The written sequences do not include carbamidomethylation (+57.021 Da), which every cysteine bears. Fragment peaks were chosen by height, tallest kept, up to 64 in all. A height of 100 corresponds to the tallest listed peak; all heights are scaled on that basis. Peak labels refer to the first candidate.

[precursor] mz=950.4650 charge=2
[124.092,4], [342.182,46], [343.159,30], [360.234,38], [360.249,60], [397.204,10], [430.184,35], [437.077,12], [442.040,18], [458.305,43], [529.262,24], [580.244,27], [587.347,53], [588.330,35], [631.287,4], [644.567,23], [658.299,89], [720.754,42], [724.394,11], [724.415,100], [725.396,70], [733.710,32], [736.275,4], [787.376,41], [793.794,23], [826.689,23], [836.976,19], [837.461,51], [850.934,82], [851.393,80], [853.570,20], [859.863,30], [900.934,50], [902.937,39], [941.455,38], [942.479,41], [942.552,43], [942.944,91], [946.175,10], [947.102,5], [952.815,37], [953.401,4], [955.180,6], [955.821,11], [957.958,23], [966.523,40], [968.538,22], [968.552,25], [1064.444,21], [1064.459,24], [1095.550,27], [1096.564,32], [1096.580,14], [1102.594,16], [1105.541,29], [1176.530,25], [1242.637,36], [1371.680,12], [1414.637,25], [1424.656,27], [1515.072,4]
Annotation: internal VEN (343.16), y(4) (458.31), b(5) (529.26), y(5) (587.35), b(6) (658.30), y(14) 2+ (851.39), y(15) 2+ (900.93), precursor-H2O 2+ (941.46), y(8) (966.52), b(10) (1176.53), y(10) (1242.64), y(11) (1371.68)
Top hit: VVENSEFEEIHEVIAR
Posterior probability: 0.98
Modified residues: none
Chemical formula: C83H130N22O29
Calculated monoisotopic mass: 1898.9374 Da
Intensity explained: 27%
Bond coverage: 8 of 15
Observed mass: 1898.915 Da

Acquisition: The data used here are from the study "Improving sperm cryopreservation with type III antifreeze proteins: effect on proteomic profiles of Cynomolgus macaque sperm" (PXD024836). Recorded for this sample: organism: Macaca fascicularis; material: sperm. Digestion was done with trypsin. Source instrument: timsTOF Pro.